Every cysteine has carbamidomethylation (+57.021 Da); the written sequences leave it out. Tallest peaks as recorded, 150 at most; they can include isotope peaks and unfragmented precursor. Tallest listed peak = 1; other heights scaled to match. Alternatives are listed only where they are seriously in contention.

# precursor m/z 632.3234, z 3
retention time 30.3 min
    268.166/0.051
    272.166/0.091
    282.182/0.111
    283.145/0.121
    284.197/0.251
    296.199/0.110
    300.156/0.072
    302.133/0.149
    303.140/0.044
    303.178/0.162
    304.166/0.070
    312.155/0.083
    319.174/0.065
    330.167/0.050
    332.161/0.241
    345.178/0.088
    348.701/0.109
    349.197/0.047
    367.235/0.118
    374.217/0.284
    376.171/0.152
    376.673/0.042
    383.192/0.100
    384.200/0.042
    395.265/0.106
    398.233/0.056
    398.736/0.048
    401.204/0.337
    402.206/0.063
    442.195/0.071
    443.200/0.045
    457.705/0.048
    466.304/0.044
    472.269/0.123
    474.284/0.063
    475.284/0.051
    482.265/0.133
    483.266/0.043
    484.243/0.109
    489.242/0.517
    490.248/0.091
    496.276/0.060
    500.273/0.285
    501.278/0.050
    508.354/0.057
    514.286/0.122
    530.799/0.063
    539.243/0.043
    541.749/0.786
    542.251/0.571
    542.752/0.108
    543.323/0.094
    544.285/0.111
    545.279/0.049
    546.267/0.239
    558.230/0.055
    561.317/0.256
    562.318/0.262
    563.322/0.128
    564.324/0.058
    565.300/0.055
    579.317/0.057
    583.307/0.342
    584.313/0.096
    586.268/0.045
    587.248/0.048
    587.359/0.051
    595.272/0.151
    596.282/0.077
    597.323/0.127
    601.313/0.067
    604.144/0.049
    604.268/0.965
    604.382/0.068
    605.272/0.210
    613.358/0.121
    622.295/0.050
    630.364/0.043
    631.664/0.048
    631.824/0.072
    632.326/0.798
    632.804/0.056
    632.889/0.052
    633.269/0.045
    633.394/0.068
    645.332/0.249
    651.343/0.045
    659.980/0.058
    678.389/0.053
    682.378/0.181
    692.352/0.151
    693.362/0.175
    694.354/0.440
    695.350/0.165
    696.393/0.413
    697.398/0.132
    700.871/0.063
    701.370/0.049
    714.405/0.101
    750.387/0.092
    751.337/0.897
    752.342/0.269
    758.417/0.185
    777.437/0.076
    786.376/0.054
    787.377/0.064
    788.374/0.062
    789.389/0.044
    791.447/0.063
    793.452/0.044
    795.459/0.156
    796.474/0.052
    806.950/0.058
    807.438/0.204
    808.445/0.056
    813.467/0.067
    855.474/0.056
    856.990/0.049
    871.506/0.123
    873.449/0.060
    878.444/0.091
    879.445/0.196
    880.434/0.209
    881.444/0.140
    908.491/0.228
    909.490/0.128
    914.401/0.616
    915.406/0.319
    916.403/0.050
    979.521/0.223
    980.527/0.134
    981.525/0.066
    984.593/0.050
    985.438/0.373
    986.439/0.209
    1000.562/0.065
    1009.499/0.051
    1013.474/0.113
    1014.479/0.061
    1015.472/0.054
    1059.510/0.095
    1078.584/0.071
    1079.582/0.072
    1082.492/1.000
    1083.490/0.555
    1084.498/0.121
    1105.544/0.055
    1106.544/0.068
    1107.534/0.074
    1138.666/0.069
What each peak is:
268.166 VPA internal
284.197 AVI internal
300.156 EAV internal
302.133 TEA internal
303.178 y2+
312.155 b3-H2O+
330.167 b3+
332.161 PAY internal
374.217 y3+
376.171 y6++
376.673 y6++ isotope
383.192 b4-H2O+
401.204 b4+
402.206 b4+ isotope
457.705 y7++
482.265 b5-H2O+
483.266 b5-H2O+ isotope
489.242 y4+
490.248 y4+ isotope
500.273 b5+
501.278 b5+ isotope
541.749 y9++
542.251 y9++ isotope
542.752 y9++ 2nd isotope
587.248 y5-NH3+
604.268 y5+
605.272 y5+ isotope
613.358 b6+
632.326 p+++
696.393 b7-H2O+
697.398 b7-H2O+ isotope
714.405 b7+
751.337 y6+
752.342 y6+ isotope
795.459 b8-H2O+
813.467 b8+
914.401 y7+
915.406 y7+ isotope
916.403 y7+ 2nd isotope
985.438 y8+
986.439 y8+ isotope
1082.492 y9+
1083.490 y9+ isotope
1084.498 y9+ 2nd isotope
Best hit: VTEAVITVPAYFN(+0.98)DAQR (very high)
Molecular formula: C85H131N21O28 | Monoisotopic mass: 1893.9472 Da | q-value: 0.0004 | Organism: Myxococcus xanthus | Measured neutral mass: 1893.948 Da | Order not fixed by the main ion series: V1-E3, Q16-R17

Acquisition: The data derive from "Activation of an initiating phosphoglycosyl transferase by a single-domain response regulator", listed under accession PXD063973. organism=Myxococcus xanthus DK 1622. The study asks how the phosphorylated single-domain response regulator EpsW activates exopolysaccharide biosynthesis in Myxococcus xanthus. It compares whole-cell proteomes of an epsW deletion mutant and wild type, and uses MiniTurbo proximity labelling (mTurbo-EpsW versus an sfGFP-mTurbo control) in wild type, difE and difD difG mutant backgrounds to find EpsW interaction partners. Recorded for this sample: strain: DK1622 background; material: cells. Enzymatic digestion was performed using trypsin. Instrument: Orbitrap Exploris 480; fragmentation: HCD.